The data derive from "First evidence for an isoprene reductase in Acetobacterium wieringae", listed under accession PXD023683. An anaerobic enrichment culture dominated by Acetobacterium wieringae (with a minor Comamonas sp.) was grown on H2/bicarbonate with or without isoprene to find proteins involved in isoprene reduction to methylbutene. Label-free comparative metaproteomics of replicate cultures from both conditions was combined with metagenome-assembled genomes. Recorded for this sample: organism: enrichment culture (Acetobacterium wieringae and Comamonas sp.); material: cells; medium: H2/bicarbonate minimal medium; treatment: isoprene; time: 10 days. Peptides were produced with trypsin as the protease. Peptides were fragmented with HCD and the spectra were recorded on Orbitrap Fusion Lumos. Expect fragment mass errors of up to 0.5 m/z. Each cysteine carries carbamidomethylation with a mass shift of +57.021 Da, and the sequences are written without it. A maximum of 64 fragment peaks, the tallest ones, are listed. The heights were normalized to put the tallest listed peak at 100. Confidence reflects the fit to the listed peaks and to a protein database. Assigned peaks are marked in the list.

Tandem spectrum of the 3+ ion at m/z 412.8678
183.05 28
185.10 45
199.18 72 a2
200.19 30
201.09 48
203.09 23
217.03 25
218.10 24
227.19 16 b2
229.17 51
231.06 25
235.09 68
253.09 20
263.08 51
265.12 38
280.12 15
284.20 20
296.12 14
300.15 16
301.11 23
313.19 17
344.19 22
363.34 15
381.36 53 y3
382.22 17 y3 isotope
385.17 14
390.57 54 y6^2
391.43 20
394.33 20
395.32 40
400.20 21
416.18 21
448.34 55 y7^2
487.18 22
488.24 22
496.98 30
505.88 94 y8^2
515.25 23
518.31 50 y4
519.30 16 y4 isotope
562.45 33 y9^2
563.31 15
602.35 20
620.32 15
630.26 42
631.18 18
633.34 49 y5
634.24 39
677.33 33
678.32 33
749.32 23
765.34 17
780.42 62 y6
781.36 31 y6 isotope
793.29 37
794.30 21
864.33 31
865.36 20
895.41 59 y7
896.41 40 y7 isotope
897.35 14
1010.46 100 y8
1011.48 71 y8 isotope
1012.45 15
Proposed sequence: ILDDFDHYAK (confidence 99%)
Theoretical neutral mass: 1235.5823 Da
Precursor neutral mass: 1235.582 Da